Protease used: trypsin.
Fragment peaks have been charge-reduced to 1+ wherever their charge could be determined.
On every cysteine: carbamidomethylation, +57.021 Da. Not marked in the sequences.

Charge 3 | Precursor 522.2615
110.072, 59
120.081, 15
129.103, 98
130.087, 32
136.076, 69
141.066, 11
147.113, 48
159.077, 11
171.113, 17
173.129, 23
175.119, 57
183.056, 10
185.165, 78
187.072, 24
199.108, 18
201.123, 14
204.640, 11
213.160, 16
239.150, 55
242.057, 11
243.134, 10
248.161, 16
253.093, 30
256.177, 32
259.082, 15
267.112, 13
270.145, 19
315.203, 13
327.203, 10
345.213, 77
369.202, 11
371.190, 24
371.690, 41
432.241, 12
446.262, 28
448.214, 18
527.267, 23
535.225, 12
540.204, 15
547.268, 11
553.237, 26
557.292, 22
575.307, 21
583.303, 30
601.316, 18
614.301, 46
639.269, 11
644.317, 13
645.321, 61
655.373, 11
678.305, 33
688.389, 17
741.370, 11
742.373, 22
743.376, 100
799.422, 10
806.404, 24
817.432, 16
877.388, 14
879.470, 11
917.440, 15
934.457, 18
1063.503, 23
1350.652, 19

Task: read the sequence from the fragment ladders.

At charge 3+, a precursor m/z of 522.2615 gives a neutral mass of 1563.763 Da.

y-ion series, C-terminus onward, starting at 19.018 (water plus a proton):
y1 147.113: +128.095 = K
y2 248.161: +101.048 = T
y3 345.213: +97.052 = P
y4 446.262: +101.049 = T
y5 575.307: +129.045 = E
y6 688.389: +113.082 = L/I
y7 817.432: +129.043 = E
Remainder from the last y ion to MH+: 747.34 = a gap, left open

Beginning at a proton (1.007), read the b ions from the N-terminus:
b2 256.177: +255.170 = a gap consistent with R + V
b ion 601.316: +345.139 = a gap, left open
b ion 877.388: +276.072 = a gap consistent with E + M(+15.99)

Given the precursor mass, the b ion at 601.316 and the y ion at 817.432 break bonds that are 147.03 apart: M(+15.99)

Together the steps give <255.170><345.139>M[+15.9949]ELETPTK, with each open stretch written as its mass. L stands for leucine or isoleucine, which have the same mass.

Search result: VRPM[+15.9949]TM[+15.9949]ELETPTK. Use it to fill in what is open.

VR weighs 255.170, for the gap of 255.170.
PM[+15.9949]T weighs 345.136, for the gap of 345.139.
Calculated mass 1563.764 Da; observed 1563.763 Da.

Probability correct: 99%
Matched peaks:
- 120.081: b2-NH3++
- 129.103: y1-H2O
- 130.087: y1-NH3
- 147.113: y1
- 239.150: b2-NH3
- 248.161: y2
- 256.177: b2
- 327.203: y3-H2O
- 345.213: y3
- 446.262: y4
- 557.292: y5-H2O
- 575.307: y5
- 583.303: b5-H2O
- 601.316: b5
- 688.389: y6
- 799.422: y7-H2O
- 817.432: y7
- 877.388: b7